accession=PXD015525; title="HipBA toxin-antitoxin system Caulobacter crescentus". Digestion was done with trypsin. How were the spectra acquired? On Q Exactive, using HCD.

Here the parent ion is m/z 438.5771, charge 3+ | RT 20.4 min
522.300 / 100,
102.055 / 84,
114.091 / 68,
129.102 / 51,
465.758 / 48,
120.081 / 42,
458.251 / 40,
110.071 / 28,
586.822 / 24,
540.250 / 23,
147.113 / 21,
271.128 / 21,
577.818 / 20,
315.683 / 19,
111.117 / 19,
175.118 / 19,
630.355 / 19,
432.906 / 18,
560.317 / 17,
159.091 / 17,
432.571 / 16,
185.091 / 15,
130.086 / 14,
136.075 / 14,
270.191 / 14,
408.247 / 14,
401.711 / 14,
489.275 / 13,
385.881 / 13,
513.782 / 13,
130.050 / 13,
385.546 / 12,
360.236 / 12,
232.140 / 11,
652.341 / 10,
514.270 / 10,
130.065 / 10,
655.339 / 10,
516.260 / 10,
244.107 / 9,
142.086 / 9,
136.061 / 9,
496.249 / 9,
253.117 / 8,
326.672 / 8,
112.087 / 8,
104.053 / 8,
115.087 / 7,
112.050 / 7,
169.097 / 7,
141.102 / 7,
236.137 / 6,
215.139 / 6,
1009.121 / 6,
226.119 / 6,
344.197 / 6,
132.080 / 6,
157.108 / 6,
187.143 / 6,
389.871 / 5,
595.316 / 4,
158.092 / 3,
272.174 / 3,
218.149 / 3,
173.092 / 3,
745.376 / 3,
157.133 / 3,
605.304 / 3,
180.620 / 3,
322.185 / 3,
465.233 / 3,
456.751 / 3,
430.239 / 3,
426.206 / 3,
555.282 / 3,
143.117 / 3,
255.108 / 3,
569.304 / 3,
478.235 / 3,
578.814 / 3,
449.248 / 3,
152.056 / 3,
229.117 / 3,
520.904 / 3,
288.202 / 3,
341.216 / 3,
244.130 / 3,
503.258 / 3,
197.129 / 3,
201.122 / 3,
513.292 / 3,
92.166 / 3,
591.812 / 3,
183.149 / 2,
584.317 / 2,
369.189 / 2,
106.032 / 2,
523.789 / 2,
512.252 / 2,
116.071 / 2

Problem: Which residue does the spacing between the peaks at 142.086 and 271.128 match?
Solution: The spacing comes out at 129.042. That corresponds to glutamate (E), residue mass 129.043.

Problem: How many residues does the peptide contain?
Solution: It contains 11 residues.

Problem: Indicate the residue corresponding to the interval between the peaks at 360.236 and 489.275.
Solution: A gap of 129.039 fits glutamate (E), residue mass 129.043.

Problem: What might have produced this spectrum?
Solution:
- [Formyl]-IELDRVAEGRK, good

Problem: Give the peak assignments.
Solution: immonium E 102.06 | immonium R-NH3 112.09 | a1 114.09 | y1-H2O 129.10 | y1-NH3 130.09 | b1 142.09 | y1 147.11 | y3++ 180.62 | y4-H2O++ 236.14 | b2-H2O 253.12 | b2 271.13 | y3 360.24 | y7++ 408.25 | precursor-H2O+++ 432.57 | precursor-NH3+++ 432.91 | y8-H2O++ 456.75 | y8++ 465.76 | y4 489.28 | y9-H2O++ 513.29 | y9-NH3++ 513.78 | y9++ 522.30 | y5 560.32 | y10-H2O++ 577.82 | y10++ 586.82 | b5 655.34

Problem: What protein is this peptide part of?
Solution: Ribosome maturation factor RimP (rimP, B8GX01), residues 112 to 122.